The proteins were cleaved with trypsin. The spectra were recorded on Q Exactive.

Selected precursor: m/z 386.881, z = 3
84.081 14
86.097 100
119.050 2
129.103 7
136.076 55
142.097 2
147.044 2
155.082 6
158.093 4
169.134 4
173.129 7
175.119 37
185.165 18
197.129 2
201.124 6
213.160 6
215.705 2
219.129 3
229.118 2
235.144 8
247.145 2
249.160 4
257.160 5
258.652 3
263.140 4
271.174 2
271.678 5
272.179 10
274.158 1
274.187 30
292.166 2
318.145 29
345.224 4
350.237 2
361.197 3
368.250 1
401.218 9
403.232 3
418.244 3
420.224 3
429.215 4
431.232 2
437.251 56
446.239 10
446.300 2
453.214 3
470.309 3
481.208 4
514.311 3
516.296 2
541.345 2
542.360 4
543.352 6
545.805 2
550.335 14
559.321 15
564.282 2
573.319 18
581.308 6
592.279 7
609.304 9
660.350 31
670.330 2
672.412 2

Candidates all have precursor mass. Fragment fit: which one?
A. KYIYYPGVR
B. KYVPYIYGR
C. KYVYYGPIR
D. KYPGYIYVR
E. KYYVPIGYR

D = KYPGYIYVR.

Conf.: 0.99
Fragment assignments: [(86.097, "imm L/I"), (437.251, "y3"), (136.076, "imm Y"), (175.119, "y1"), (274.187, "y2"), (318.145, "internal YPG"), (84.081, "imm K-NH3"), (550.335, "y4"), (446.239, "b4"), (609.304, "b5"), (235.144, "internal YV-CO"), (592.279, "b5-NH3"), (155.082, "internal PG"), (581.308, "a5"), (257.160, "y2-NH3"), (158.093, "y1-NH3"), (429.215, "b4-NH3"), (481.208, "internal YPGY"), (263.140, "internal YV"), (420.224, "y3-NH3"), (219.129, "y3++"), (418.244, "a4"), (431.232, "internal PGYI"), (292.166, "b2"), (274.158, "b2-H2O")]